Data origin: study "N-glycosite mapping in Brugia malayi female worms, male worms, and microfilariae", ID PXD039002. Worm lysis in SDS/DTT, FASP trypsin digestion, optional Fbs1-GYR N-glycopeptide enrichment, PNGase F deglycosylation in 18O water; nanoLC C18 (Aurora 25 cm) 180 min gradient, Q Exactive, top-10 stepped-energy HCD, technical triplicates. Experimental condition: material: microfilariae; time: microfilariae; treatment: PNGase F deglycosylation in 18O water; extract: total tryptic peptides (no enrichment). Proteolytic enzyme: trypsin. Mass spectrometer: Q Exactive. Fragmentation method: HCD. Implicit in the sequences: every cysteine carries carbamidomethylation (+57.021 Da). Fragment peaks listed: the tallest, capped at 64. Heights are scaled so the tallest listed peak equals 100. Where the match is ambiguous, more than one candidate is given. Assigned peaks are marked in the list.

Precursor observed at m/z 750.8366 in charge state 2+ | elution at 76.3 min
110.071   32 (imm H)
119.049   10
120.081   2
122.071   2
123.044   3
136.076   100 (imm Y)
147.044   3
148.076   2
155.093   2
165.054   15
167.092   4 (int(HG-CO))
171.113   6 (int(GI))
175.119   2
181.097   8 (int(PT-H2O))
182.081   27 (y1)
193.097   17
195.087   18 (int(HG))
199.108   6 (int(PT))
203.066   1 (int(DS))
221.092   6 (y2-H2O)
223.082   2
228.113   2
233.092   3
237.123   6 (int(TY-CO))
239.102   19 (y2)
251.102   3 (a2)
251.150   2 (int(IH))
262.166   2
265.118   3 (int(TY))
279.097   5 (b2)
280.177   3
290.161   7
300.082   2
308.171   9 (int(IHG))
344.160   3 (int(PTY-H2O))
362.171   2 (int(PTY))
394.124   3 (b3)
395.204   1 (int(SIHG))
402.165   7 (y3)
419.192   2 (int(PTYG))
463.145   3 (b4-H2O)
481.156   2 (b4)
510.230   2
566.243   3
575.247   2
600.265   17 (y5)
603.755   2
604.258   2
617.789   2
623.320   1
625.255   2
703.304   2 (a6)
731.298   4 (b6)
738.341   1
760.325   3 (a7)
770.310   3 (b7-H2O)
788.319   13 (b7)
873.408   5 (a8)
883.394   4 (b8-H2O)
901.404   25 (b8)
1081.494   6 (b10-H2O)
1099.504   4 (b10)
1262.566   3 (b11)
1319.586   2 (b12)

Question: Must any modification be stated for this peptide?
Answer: No modifications to list.

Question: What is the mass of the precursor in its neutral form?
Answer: 1499.659 Da, calculated as (m/z − 1.00728) × 2.

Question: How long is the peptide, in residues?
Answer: The peptide is 13 residues long.

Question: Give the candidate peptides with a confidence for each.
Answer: {"YDDSIHGIPTYGY": "confident, 99%"}

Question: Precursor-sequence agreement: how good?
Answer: The mass error is +1.2 ppm, as the calculated m/z is 750.8357.

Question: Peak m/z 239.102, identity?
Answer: That peak, m/z 239.102, is y2: the last 2 residues (GY), charge 1+.

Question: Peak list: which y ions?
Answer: y1, y2, y3 and y5.